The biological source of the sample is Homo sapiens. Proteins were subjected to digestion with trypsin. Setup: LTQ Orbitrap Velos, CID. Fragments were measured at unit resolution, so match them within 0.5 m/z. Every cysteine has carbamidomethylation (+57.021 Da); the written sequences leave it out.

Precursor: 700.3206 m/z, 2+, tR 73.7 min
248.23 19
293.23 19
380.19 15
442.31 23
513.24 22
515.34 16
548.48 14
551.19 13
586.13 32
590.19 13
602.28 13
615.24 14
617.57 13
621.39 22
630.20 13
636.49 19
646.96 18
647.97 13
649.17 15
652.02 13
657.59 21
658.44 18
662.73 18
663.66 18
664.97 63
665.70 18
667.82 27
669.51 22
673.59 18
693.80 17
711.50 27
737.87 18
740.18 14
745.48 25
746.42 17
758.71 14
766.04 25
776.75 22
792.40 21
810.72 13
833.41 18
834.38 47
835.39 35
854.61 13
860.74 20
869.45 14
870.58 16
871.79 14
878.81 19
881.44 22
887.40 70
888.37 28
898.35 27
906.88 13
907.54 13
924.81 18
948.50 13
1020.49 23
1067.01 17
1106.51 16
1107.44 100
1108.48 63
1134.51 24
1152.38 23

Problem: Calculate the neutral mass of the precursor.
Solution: Applying (m/z − 1.00728) × 2 yields 1398.627 Da.

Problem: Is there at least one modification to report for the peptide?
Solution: Affirmative: a SILAC label on K11.

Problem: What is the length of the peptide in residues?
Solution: Number of residues: 11.

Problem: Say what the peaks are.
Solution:
1107.44 y9
1108.48 y9 13C
834.38 y7
1152.38 b9
1020.49 y8
248.23 y2
293.23 b2
380.19 b3
590.19 y5

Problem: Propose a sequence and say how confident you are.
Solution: {"YESWEDDQVPK(+4)": "confident"}

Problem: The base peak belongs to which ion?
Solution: m/z 1107.44 corresponds to y9, i.e. the last 9 residues (SWEDDQVPK), charge 1+.

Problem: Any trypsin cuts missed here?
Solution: Count: 0.

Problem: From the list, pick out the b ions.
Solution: b2, b3 and b9.